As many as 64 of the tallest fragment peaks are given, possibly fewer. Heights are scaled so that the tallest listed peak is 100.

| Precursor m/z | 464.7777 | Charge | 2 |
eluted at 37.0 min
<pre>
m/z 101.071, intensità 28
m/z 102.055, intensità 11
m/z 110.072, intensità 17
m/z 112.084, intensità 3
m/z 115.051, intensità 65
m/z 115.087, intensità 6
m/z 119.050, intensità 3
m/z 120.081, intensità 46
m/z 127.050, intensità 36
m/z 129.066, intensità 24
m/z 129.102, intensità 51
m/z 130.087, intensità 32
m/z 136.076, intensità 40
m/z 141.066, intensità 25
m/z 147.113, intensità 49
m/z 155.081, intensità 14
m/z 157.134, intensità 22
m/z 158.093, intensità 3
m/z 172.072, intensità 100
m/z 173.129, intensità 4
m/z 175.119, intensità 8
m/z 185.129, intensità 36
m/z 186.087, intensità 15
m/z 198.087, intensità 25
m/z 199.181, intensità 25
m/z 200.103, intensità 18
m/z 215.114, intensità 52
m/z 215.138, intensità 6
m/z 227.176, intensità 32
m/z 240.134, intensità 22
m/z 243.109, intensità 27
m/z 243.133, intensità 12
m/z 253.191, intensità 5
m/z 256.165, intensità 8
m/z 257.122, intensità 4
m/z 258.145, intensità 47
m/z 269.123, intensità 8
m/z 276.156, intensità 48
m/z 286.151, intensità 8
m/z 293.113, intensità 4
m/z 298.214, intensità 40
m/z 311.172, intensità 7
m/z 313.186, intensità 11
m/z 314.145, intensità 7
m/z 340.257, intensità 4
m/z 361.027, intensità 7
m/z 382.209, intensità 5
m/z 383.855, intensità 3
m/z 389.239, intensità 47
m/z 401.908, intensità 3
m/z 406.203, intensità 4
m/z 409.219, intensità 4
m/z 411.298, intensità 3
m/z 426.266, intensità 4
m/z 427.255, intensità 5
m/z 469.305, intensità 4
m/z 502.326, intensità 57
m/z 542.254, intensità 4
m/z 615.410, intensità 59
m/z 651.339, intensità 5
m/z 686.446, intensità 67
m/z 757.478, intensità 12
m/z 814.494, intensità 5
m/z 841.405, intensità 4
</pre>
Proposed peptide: GGGAALLLEK
Match confidence: very high, 99%
Chemical formula: C41H73N11O13; Calculated mass: 927.5389 Da; Intensity explained: 77%; Cleavages seen: 8 of 9; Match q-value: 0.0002; Protein: Ribose-5-phosphate isomerase A (rpiA, S6A8V6); Protein positions: 112-121; Residues the ladder does not order: none
Ion assignments: [(147.11, "y1"), (276.16, "y2"), (389.24, "y3"), (502.33, "y4"), (615.41, "y5"), (686.45, "y6"), (757.48, "y7"), (814.49, "y8"), (115.05, "b2"), (172.07, "b3"), (243.11, "b4"), (314.15, "b5"), (129.10, "y1-H2O"), (130.09, "y1-NH3"), (258.15, "y2-H2O"), (427.26, "y9-H2O^2+"), (409.22, "b6-H2O"), (215.11, "a4"), (286.15, "a5"), (101.07, "int. GA-CO"), (129.07, "int. GA"), (157.13, "int. AL-CO"), (185.13, "int. AL"), (186.09, "int. GGA"), (199.18, "int. LL-CO"), (200.10, "int. GAA"), (215.14, "int. LE-CO"), (227.18, "int. LL"), (243.13, "int. LE"), (256.17, "int. AAL"), (257.12, "int. GGAA"), (298.21, "int. ALL"), (313.19, "int. GAAL"), (340.26, "int. LLL"), (411.30, "int. ALLL"), (469.31, "int. LLLE"), (102.06, "imm(E)")]

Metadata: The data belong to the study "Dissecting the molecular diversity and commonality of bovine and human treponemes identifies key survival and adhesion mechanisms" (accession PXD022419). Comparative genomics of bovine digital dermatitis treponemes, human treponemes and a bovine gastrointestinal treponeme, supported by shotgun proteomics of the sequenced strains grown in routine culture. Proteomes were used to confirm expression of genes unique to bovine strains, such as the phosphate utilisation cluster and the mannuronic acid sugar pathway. The sample: organism: Treponema pedis; material: cell pellet. Digestion: trypsin. Data acquired on Q Exactive.